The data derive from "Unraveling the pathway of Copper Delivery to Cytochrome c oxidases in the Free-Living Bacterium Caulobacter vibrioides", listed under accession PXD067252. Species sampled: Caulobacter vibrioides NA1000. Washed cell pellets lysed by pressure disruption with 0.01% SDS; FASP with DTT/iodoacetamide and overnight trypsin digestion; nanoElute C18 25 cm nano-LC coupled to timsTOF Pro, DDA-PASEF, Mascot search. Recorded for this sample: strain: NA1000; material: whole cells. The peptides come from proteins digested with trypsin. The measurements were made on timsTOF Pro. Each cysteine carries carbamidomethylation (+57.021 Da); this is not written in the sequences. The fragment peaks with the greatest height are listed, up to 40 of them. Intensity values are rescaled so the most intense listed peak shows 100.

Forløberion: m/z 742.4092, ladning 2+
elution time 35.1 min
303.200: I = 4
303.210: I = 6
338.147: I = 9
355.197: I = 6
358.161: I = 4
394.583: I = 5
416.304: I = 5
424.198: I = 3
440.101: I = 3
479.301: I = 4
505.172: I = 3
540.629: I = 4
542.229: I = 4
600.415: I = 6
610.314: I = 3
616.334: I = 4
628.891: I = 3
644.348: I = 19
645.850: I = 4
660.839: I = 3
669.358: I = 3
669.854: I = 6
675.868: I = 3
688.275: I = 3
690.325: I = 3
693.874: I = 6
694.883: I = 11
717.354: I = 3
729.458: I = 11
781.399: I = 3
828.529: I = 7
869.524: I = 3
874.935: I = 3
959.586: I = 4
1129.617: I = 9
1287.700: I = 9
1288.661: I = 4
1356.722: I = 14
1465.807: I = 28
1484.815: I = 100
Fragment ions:
m/z 303.210: y_2 +RK
m/z 416.304: y_3 +I
m/z 600.415: y_5 +AI
m/z 729.458: y_6 +E
m/z 828.529: y_7 +V
m/z 1129.617: y_10 +GDE
m/z 1287.700: y_12 +GT
m/z 644.348: y_12++
m/z 693.874: y_13++ +V
m/z 355.197: b_4
m/z 669.358: b_13++
m/z 660.839: b_13-NH3++
m/z 358.161: internal EVE
ID: PVGTGDEVEAIIRK
Conf.: almost certain
Modifications: none
Elemental formula: C64H110N18O22
Theoretical neutral mass: 1482.8042 Da
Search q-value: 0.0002
Precursor neutral mass: 1482.804 Da
Cleavage: one end was not made by the enzyme
Order not fixed by the main ion series: G3-T4, G5-E7, A10-I11